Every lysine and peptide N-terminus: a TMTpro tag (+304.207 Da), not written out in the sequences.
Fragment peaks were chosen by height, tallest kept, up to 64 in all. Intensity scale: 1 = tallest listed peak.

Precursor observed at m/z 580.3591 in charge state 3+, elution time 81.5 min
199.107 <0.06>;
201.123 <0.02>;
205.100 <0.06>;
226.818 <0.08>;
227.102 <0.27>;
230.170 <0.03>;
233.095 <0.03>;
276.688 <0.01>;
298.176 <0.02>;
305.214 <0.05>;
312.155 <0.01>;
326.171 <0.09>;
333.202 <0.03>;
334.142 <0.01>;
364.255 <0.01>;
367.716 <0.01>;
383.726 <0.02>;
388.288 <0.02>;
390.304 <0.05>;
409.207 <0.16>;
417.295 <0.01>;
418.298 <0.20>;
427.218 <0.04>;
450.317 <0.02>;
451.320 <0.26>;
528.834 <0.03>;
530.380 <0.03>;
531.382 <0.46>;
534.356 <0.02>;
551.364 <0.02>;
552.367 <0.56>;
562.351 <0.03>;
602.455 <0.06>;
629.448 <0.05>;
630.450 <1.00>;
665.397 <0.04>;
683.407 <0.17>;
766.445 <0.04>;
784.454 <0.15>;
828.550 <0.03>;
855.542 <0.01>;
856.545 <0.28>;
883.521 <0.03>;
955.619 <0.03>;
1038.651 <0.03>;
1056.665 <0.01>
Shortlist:
1) ILVPEVTMTK (confidence 99%)
PTMs: only the fixed ones; Molecular formula: C67[13C]14H141N13[15N]4O21S; Calculated monoisotopic mass: 1738.0560 Da; Precursor mass error: -0.3 ppm; Explained intensity: 88%; Bonds covered: 8 of 9; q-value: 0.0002; From protein: PLD phosphodiesterase domain-containing protein (Bd1257, Q6MNJ6); Residues: 384-393; Observed mass: 1738.055 Da; Order not fixed by the main ion series: P4-E5
Identified fragments: 199.107 internal PE-CO | 201.123 internal VT | 205.100 internal TM-CO | 227.102 internal PE | 233.095 internal TM | 276.688 y2(2+) | 305.214 cleaved tag | 326.171 internal VPE | 333.202 y3-H2O(2+) | 334.142 internal TMT | 383.726 y4-H2O(2+) | 390.304 a1 | 418.298 b1 | 427.218 internal PEVT | 451.320 y1 | 531.382 b2 | 534.356 y2-H2O | 552.367 y2 | 602.455 a3 | 630.450 b3 | 665.397 y3-H2O | 683.407 y3 | 766.445 y4-H2O | 784.454 y4 | 828.550 a5 | 856.545 b5 | 883.521 y5 | 955.619 b6 | 1038.651 b7-H2O | 1056.665 b7

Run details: The sample comes from Bdellovibrio bacteriovorus HD100. Experimental condition: strain: HD100 and K-12 MG1655; material: cell pellet; genotype: wild type; medium: Ca/HEPES buffer. Proteins were proteolysed with trypsin. Mass spectrometer used: Orbitrap Fusion Lumos.